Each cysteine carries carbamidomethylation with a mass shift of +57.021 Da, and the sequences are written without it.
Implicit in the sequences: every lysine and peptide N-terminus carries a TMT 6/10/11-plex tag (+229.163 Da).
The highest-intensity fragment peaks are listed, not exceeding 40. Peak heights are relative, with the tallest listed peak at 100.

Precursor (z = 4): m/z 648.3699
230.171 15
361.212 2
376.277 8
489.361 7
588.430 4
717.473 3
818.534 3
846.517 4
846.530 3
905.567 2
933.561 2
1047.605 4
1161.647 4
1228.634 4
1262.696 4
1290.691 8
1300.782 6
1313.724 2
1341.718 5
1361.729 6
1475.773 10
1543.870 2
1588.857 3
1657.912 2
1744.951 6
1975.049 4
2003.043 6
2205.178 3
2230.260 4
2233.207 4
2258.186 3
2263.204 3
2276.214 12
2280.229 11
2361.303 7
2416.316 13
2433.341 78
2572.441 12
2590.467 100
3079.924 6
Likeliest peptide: MKQSNNEANLREEVLK (confidence 99%)
Chemical formula: C102[13C]12H195N28[15N]3O34S
Cleavages seen: 14 of 15
From protein: Programmed cell death 6-interacting protein (PDCD6IP, Q8WUM4)
Precursor neutral mass: 2589.450 Da
Annotation: [(230.171, "tag ion"), (361.212, "b1"), (376.277, "y1"), (489.361, "y2"), (588.430, "y3"), (717.473, "y4"), (818.534, "a3"), (846.517, "y5"), (846.530, "b3"), (905.567, "a4"), (933.561, "b4"), (1047.605, "b5"), (1161.647, "b6"), (1262.696, "a7"), (1290.691, "b7"), (1300.782, "y9"), (1361.729, "b8"), (1475.773, "b9"), (1543.870, "y11"), (1588.857, "b10"), (1657.912, "y12"), (1744.951, "b11"), (1975.049, "a13"), (2003.043, "b13"), (2230.260, "y15"), (2590.467, "precursor")]

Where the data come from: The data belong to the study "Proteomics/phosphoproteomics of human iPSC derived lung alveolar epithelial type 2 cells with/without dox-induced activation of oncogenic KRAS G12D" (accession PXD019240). Organism: Homo sapiens. Recorded for this sample: strain: iPSC line with NKX2-1 GFP and SFTPC tdTomato reporters; material: iPSC-derived alveolar epithelial type 2 cells; genotype: doxycycline-inducible KRAS G12D in AAVS1; extract: whole proteome; tmt mix: doxycycline vs vehicle. Protein digestion was performed with trypsin. The mass spectrometer was Q Exactive HF-X. The peak lists were processed by MaxQuant, which moves fragments of known charge to their 1+ m/z.